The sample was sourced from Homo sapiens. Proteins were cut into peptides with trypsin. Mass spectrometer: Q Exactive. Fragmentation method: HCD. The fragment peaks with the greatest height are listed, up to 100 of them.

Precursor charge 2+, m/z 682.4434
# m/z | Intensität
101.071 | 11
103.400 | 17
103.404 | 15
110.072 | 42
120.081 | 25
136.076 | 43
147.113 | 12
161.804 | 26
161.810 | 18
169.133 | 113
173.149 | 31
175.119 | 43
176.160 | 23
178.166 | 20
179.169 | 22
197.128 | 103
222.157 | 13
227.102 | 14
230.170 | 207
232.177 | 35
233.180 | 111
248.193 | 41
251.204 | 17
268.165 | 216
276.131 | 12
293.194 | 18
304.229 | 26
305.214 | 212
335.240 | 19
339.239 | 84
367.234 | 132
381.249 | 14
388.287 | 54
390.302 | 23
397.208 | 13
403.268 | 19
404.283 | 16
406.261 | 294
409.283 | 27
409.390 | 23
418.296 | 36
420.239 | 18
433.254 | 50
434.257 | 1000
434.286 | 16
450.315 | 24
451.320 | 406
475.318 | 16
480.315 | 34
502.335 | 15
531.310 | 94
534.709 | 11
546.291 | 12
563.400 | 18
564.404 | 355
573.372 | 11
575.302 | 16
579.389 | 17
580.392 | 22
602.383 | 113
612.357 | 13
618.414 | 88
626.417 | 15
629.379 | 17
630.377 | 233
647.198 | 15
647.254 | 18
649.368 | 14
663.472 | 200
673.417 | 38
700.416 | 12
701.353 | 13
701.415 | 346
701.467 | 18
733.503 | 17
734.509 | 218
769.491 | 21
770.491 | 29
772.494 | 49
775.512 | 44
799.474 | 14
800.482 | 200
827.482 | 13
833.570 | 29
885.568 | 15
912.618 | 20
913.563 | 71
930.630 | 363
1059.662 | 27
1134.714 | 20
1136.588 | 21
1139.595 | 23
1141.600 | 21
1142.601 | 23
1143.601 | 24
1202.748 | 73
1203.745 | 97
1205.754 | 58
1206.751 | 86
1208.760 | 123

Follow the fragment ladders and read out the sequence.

Given a precursor m/z of 682.4434 and a charge of 2+, the neutral mass equals 1362.872 Da.

y ions, from the C-terminus, starting at water plus a proton (19.018):
y1 451.320: +432.302 = K(+304.21)
y2 564.404: +113.084 = L/I
y3 663.472: +99.068 = V
y4 734.509: +71.037 = A
y5 833.570: +99.061 = V
y6 930.630: +97.060 = P
Last y ion to MH+: 433.25 = E with the terminal +304.21

b fragments, read from the N-terminus, starting with one proton (1.007):
b1 434.257: +433.250 = E with the terminal +304.21
b2 531.310: +97.053 = P
b3 630.377: +99.067 = V
b4 701.415: +71.038 = A
b5 800.482: +99.067 = V
b6 913.563: +113.081 = L/I
Subtracting water and the last b ion from MH+: 432.31 = K(+304.21)

The matched peptide is (tmtpro)-EPVAVLK(tmtpro), calculated mass 1362.873 Da. Caveat: nothing in these steps tells L from I.

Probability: 99%
Peak labels: internal PV-CO at 169.133, internal PV at 197.128, internal PVA at 268.165, whole tag at 305.214, internal PVAV at 367.234, a1 at 406.261, b1 at 434.257, y1 at 451.320, internal PVAVL at 480.315, b2 at 531.310, y2 at 564.404, a3 at 602.383, b3 at 630.377, y3 at 663.472, a4 at 673.417, b4 at 701.415, y4 at 734.509, b5 at 800.482, y5 at 833.570, a6 at 885.568, b6 at 913.563, y6 at 930.630